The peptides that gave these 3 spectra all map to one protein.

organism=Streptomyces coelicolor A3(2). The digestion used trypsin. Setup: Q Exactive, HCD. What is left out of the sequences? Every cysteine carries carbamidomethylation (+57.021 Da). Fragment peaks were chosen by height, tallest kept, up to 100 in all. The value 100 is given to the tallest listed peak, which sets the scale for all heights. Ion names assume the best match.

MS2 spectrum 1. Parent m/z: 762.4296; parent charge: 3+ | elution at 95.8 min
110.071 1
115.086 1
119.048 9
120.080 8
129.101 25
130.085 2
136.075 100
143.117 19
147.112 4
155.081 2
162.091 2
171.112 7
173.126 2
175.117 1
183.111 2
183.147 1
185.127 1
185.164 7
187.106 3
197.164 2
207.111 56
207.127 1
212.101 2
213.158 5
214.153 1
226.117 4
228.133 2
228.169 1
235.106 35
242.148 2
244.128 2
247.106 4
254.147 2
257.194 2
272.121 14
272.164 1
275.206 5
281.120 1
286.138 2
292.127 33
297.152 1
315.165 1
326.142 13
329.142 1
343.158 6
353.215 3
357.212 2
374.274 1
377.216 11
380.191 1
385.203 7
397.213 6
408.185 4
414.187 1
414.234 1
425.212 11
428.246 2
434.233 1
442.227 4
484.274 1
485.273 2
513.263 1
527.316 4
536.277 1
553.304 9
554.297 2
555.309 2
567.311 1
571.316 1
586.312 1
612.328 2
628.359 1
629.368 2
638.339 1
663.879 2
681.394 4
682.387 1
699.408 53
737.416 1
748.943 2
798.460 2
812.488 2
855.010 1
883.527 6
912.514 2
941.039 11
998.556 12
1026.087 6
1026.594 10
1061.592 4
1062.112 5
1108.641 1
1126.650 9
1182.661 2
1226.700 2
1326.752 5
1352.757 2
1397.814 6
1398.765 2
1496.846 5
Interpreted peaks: 147.112 (y(1)+ +K), 275.206 (y(2)+ +K), 374.274 (y(3)+ +V), 699.408 (y(7)+), 812.488 (y(8)+ +I), 883.527 (y(9)+ +A), 998.556 (y(10)+ +D), 1126.650 (y(11)+ +K), 1326.752 (y(13)+ +TV), 663.879 (y(13)++), 1397.814 (y(14)+ +A), 748.943 (y(15)++ +V), 855.010 (y(17)++ +VI), 941.039 (y(19)++ +GD), 1026.087 (y(21)++ +GI), 235.106 (b(2)+ +YA), 292.127 (b(3)+ +G), 129.101 (y(1)-H2O+), 130.085 (y(1)-NH3+), 257.194 (y(2)-H2O+), 682.387 (y(7)-NH3+), 1108.641 (y(11)-H2O+), 555.309 (y(11)-NH3++), 207.111 (a(2)+), 143.117 (internal GI-CO), 155.081 (internal PG), 171.112 (internal GI), 185.127 (internal AI), 185.164 (internal VI-CO), 212.101 (internal PGG), 213.158 (internal VI), 228.133 (internal GIG), 228.169 (internal VK), 242.148 (internal AGI), 244.128 (internal KD), 272.121 (internal GDV), 286.138 (internal IGD), 315.165 (internal KDA), 326.142 (internal PGGN), 343.158 (internal GIGD), 385.203 (internal IGDV), 414.234 (internal VKDA), 425.212 (internal PGGNV), 428.246 (internal KDAI), 553.304 (internal PGGNVK), 136.075 (immonium Y), 1026.594 (y(21)++ M+1)
Hits:
- YAGIGDVIVATVKDAIPGGNVKK, probability 99%

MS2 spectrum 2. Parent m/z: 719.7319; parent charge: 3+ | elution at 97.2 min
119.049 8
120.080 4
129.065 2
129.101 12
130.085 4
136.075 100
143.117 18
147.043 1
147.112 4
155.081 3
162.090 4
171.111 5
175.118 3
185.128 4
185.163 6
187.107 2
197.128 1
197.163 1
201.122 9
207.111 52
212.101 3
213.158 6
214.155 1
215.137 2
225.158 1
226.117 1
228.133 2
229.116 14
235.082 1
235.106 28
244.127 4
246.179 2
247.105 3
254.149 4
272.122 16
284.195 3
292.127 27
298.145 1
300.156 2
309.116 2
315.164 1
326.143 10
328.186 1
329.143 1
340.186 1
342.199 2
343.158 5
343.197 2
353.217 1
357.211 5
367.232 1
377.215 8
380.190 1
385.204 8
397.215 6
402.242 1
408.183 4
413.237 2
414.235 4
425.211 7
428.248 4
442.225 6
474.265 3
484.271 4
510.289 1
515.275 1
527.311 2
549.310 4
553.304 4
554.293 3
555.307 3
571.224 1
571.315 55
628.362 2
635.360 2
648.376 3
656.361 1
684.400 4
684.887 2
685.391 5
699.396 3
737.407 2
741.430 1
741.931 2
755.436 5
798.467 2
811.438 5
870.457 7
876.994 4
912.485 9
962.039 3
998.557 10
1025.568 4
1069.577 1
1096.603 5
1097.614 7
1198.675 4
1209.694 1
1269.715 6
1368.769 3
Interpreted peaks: 147.112 (y(1)+ +K), 246.179 (y(2)+ +V), 474.265 (y(5)+ +GGN), 571.315 (y(6)+ +P), 684.400 (y(7)+ +I), 755.436 (y(8)+ +A), 870.457 (y(9)+ +D), 998.557 (y(10)+ +K), 1097.614 (y(11)+ +V), 549.310 (y(11)++), 1198.675 (y(12)+ +T), 1269.715 (y(13)+ +A), 635.360 (y(13)++), 1368.769 (y(14)+ +V), 684.887 (y(14)++), 741.430 (y(15)++ +I), 876.994 (y(18)++ +GDV), 962.039 (y(20)++ +GI), 235.106 (b(2)+ +YA), 292.127 (b(3)+ +G), 737.407 (b(15)++), 129.101 (y(1)-H2O+), 130.085 (y(1)-NH3+), 343.197 (y(3)-NH3+), 554.293 (y(6)-NH3+), 207.111 (a(2)+), 129.065 (internal AG), 143.117 (internal GI-CO), 155.081 (internal PG), 171.111 (internal GI), 185.128 (internal AI), 185.163 (internal VI-CO), 201.122 (internal TV), 212.101 (internal PGG), 213.158 (internal VI), 228.133 (internal GIG), 244.127 (internal KD), 272.122 (internal GDV), 284.195 (internal IVA), 300.156 (internal DAI), 315.164 (internal KDA), 326.143 (internal PGGN), 328.186 (internal DVI), 343.158 (internal GIGD), 385.204 (internal IGDV), 414.235 (internal VKDA), 425.211 (internal PGGNV), 428.248 (internal KDAI), 136.075 (immonium Y)
Hits:
- YAGIGDVIVATVKDAIPGGNVK, probability 99%

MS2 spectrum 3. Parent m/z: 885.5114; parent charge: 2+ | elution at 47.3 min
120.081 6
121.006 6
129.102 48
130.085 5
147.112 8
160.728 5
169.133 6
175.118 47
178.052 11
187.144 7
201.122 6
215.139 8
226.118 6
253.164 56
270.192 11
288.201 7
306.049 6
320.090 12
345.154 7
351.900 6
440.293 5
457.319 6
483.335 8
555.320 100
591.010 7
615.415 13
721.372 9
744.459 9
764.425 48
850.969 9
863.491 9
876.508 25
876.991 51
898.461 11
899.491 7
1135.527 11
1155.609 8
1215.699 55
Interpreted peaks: 175.118 (y(1)+ +R), 288.201 (y(2)+ +I), 615.415 (y(5)+ +ILT), 744.459 (y(6)+ +E), 1215.699 (y(11)+), 270.192 (b(2)+ +LR), 440.293 (b(4)+ +VA), 555.320 (b(5)+ +D), 898.461 (b(9)+), 1155.609 (b(11)+ +KE), 253.164 (b(2)-NH3+), 876.508 (p-H2O++), 876.991 (p-NH3++), 187.144 (internal LT-CO), 215.139 (internal LT)
Hits:
- LRVADNTGAKEILTIR, probability 99%

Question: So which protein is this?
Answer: Large ribosomal subunit protein uL14 (rplN, Q9L0D0).

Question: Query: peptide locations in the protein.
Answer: LRVADNTGAKEILTIR (8-23), YAGIGDVIVATVKDAIPGGNVK (32-53), YAGIGDVIVATVKDAIPGGNVKK (32-54).

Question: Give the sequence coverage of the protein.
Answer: 39 of 122 residues; coverage 32%.